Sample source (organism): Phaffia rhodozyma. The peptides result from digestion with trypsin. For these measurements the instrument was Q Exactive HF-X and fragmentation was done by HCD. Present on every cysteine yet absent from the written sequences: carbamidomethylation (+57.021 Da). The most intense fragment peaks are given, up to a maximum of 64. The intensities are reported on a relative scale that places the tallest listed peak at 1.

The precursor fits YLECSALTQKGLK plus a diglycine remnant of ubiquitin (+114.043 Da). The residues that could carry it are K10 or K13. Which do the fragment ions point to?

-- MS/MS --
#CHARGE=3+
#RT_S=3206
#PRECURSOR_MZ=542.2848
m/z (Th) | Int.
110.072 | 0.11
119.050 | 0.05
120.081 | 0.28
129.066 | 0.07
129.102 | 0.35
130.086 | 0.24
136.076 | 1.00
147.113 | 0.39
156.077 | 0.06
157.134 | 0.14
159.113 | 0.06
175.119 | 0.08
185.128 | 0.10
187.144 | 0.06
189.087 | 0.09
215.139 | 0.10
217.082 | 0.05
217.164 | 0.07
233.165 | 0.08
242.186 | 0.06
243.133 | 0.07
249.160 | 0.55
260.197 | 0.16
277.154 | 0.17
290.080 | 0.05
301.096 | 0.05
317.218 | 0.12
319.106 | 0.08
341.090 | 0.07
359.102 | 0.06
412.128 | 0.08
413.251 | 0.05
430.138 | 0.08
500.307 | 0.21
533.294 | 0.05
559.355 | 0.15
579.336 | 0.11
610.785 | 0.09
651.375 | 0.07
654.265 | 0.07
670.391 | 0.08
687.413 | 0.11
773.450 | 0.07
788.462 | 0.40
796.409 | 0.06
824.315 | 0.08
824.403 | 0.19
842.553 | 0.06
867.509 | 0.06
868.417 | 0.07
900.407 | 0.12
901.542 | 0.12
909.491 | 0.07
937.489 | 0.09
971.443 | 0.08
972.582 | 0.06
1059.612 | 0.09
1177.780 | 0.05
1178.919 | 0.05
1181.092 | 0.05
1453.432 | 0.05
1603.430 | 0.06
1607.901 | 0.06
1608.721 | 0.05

The site that agrees with y1 at 147.113, y2 at 260.197 and y3 at 317.218 is K10 and not K13. The modification is on K10: YLECSALTQK[GG]GLK.

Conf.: 99%
Ion assignments:
147.113 → y1
260.197 → y2
317.218 → y3
159.113 → y3^2
559.355 → y4
687.413 → y5
788.462 → y6
901.542 → y7
972.582 → y8
1059.612 → y9
277.154 → b2
129.102 → y1-H2O
130.086 → y1-NH3
242.186 → y2-H2O
670.391 → y5-NH3
249.160 → a2
157.134 → internal AL-CO
185.128 → internal AL
187.144 → internal LT-CO
215.139 → internal LT
243.133 → internal LE
290.080 → internal EC
301.096 → internal CSA-H2O
319.106 → internal CSA
413.251 → internal K[GG]GL
136.076 → imm. Y